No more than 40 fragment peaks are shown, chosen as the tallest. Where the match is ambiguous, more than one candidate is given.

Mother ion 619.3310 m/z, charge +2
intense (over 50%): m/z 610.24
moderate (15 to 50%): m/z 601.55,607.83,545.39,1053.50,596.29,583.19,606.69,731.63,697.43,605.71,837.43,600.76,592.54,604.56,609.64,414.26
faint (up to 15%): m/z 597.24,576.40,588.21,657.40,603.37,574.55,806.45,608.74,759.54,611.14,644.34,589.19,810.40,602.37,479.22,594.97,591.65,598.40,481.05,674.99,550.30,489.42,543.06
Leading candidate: LADQIFAYYK[Label:13C(6)]
Conf.: 0.80
Not ruled out: something unlisted (0.20)
Fragment matches: 479.22 -> y3, 550.30 -> y4, 610.24 -> precursor-H2O++, 697.43 -> y5, 759.54 -> b7, 810.40 -> y6, 1053.50 -> y8

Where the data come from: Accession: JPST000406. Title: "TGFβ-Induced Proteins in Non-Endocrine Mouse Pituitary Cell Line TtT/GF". Sampled organism(s): Mus musculus. Sample details: strain: TtT/GF; material: cultured cells; silac mix: vehicle (light) and TGFβ (heavy); fraction: fraction 13. Digestion enzyme: trypsin. The peptides were measured on LTQ Orbitrap. MS2 resolution: low (0.5 m/z tolerance).